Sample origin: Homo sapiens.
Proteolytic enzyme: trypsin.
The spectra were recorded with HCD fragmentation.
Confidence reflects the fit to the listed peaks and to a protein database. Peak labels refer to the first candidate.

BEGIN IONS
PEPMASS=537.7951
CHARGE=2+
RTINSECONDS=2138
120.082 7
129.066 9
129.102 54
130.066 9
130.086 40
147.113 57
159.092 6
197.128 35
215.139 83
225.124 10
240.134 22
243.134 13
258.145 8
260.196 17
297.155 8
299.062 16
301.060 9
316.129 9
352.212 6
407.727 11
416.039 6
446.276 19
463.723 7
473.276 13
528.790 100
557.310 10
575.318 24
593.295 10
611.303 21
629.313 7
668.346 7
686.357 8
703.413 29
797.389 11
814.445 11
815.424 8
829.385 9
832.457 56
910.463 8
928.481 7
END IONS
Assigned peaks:
147.113  y1 +K
260.196  y2 +L
446.276  y3 +W
575.318  y4 +E
703.413  y5 +K
352.212  y5^2
832.457  y6 +E
473.276  y7^2 +I
243.134  b2 +EI
629.313  b5 +EKE
928.481  b7 +WL
129.102  y1-18
130.086  y1-17
557.310  y4-18
814.445  y6-18
815.424  y6-17
407.727  y6-18^2
225.124  b2-18
611.303  b5-18
797.389  b6-18
910.463  b7-18
215.139  a2
528.790  precursor-18^2
240.134  int. EK-18
258.145  int. EK
316.129  int. EW
159.092  imm. W
Possible identities:
1. EIEKEWLK	0.99
Calculated monoisotopic mass: 1073.5757 Da
Mass error: -0.1 ppm
Matched intensity: 83%
Taxon: Homo sapiens
Observed mass: 1073.576 Da
Order not fixed by the main ion series: none